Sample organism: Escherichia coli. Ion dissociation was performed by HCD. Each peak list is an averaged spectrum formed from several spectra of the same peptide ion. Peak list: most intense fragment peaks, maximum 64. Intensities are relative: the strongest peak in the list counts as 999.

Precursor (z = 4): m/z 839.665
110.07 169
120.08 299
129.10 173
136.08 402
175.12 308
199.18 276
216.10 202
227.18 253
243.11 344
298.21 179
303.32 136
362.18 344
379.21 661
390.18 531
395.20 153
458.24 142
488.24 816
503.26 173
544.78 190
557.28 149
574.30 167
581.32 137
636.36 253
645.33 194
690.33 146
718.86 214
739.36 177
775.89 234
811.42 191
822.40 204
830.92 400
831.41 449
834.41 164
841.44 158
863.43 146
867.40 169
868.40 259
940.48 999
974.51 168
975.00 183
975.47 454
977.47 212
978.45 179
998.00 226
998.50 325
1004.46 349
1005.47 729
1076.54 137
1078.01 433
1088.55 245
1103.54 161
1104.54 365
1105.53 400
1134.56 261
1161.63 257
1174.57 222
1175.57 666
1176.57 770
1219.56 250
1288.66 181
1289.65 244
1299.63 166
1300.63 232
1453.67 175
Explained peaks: 175.12 (y1); 940.48 (y16(2+)); 998.00 (y17(2+)); 1078.01 (y18(2+)); 1134.56 (y19(2+)); 690.33 (b6); 395.20 (b7(2+)); 975.47 (b9); 488.24 (b9(2+)); 1088.55 (b10); 544.78 (b10(2+)); 110.07 (imm. H); 120.08 (imm. F); 136.08 (imm. Y); 998.50 (y17(2+) isotope)
Interpretation: PAHQQQVADILC(+57.02)DPEASENDKYVALQFLR
Conf.: 0.90
Competing matches: none
Modified residues: carbamidomethylation on C12
Elemental formula: C146H227N41O48S
Theoretical neutral mass: 3354.6303 Da
Share of listed intensity explained: 29%
Order taken from the database: P1-Q6, A8-D9, P14-L28